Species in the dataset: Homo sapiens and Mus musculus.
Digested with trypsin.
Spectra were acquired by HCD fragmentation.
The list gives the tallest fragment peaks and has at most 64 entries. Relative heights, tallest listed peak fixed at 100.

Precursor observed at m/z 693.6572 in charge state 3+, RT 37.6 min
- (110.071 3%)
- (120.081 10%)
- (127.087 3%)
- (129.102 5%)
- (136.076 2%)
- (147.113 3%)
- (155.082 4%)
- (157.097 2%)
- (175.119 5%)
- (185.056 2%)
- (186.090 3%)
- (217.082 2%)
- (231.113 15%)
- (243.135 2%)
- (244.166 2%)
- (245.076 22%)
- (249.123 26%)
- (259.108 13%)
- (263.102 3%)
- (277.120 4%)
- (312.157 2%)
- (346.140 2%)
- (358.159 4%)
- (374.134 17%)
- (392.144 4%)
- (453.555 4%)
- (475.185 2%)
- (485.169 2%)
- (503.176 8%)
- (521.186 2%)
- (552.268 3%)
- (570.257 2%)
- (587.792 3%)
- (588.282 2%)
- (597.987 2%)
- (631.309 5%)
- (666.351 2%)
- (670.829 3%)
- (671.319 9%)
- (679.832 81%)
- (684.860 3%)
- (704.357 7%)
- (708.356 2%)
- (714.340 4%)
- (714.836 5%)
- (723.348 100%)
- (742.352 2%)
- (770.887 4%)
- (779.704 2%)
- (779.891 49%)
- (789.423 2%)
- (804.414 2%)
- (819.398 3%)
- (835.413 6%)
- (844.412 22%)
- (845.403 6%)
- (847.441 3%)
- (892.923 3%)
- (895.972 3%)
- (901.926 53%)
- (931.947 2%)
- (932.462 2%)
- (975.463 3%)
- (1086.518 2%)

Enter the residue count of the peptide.
It has 18 residues.

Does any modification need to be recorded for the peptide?
Yes, it bears carbamidomethylation on C14.

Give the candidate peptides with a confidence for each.
EFDELSPSAQRDAC(+57.02)LNAR (99%)

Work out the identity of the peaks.
120.081 imm(F), 175.119 y1, 217.082 int DE-CO, 243.135 int EL, 245.076 int DE, 249.123 a2, 259.108 b2-H2O, 263.102 int FD, 277.120 b2, 358.159 int DEL, 374.134 b3-H2O, 392.144 b3, 503.176 b4-H2O, 521.186 b4, 552.268 y9++, 587.792 y10++, 631.309 y11++, 670.829 y12-H2O++, 671.319 y12-NH3++, 679.832 y12++, 704.357 y6, 714.340 y13-H2O++, 714.836 y13-H2O++ 13C, 723.348 y13++, 770.887 y14-H2O++, 779.891 y14++, 835.413 y15-H2O++, 844.412 y15++, 892.923 y16-H2O++, 901.926 y16++, 975.463 y8, 1086.518 y9-NH3

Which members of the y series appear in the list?
y1, y6, y8, y9, y10, y11, y12, y13, y14, y15 and y16.

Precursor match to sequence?
Expected m/z 693.6568; deviation +0.5 ppm.

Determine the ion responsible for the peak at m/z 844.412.
The ion y15++ gives the peak at m/z 844.412; it corresponds to the last 15 residues (ELSPSAQRDACLNAR), charge 2+.

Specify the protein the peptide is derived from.
Sarcoplasmic/endoplasmic reticulum calcium ATPase 2 (Atp2a2, O55143, Mus musculus), residues 656 to 673.